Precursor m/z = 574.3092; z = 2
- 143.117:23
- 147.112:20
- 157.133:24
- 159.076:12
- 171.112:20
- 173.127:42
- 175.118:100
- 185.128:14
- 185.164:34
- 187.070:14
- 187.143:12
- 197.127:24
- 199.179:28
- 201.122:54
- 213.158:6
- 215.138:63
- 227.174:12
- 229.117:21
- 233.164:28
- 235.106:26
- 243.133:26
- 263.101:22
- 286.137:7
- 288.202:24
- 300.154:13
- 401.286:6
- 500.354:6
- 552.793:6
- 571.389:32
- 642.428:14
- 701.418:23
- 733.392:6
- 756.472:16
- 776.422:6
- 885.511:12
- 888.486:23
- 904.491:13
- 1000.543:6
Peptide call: FDENAAVILR (confidence 99%)
Formula: C51H82N14O16 | Error: +0.5 ppm | Explained intensity: 32% | Backbone bonds with an ion: 9 of 9 | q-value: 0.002 | Measured neutral mass: 1146.604 Da | Residues whose order the peaks leave open: none
Peak labels: y1+ 175.118, a2+ 235.106, b2+ 263.101, y2+ 288.202, y3+ 401.286, y4+ 500.354, y5+ 571.389, y6+ 642.428, y7+ 756.472, y8+ 885.511, y9+ 1000.543

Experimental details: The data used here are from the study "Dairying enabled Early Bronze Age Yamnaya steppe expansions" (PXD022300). Sample details: organism: Homo sapiens; material: dental calculus (ancient). Digestion enzyme: trypsin. The instrument used was Q Exactive HF.